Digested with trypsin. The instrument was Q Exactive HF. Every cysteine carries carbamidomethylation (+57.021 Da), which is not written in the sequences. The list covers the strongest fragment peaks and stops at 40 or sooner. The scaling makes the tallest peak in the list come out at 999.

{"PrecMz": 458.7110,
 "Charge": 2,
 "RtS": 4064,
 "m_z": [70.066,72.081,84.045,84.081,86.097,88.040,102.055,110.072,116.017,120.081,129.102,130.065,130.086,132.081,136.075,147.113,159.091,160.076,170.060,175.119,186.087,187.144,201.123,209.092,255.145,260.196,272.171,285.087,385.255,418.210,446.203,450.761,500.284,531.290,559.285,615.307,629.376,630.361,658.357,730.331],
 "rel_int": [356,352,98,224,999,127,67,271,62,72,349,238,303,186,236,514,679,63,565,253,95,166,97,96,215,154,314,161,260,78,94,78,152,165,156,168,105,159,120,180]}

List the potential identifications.
WDDDLPR (99%)

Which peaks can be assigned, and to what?
mz,ion
70.066,P immonium
86.097,L/I immonium
88.040,D immonium
159.091,W immonium
175.119,y1
255.145,y2-NH3
272.171,y2
385.255,y3
500.284,y4
615.307,y5
730.331,y6

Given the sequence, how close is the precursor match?
The calculated value is m/z 458.7116, and the resulting error is -1.3 ppm.

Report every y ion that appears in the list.
y1, y2, y3, y4, y5 and y6.